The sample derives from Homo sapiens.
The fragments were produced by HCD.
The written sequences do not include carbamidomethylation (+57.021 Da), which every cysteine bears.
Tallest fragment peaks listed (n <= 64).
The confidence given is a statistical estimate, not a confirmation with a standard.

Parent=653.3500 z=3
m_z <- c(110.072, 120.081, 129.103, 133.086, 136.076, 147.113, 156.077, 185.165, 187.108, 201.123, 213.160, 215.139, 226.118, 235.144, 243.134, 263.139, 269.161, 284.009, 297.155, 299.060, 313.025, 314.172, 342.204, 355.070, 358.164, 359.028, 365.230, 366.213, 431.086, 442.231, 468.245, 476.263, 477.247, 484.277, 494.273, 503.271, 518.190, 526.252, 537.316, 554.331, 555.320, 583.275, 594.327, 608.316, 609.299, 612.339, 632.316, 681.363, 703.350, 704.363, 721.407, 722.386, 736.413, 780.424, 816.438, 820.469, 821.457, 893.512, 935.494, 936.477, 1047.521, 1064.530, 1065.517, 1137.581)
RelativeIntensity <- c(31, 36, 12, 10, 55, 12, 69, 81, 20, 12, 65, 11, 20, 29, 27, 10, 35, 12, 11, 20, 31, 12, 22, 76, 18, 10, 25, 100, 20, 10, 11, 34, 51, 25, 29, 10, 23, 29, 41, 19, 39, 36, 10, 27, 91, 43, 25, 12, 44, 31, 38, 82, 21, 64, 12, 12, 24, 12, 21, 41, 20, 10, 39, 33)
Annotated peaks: y1 +H (156.08) | y2 +L (269.16) | y3 +P (366.21) | y4 +Q (494.27) | y5 +D (609.30) | y6 +L (722.39) | y7 +V (821.46) | y8 +D (936.48) | y9 +E (1065.52) | b2 +VL (213.16) | b3 +E (342.20) | b5 +AA (484.28) | b6 +A (555.32) | b7 +G (612.34) | b9 +PA (780.42) | b10 +L (893.51) | b12 +ED (1137.58) | y4-H2O (476.26) | y4-NH3 (477.25) | y9-H2O (1047.52) | b7-H2O (594.33) | a2 (185.17) | int LE-CO (215.14) | int QP (226.12) | int LE (243.13) | int AAGP (297.16) | int LEA (314.17) | int LED (358.16) | int PALED (526.25) | imm. H (110.07)
Top candidate: VLEAAAGPALEDVLDQPLH (0.90)
Modifications: none
Calculated mass: 1957.0157 Da
Explained intensity: 59%
Cleavages seen: 15 of 18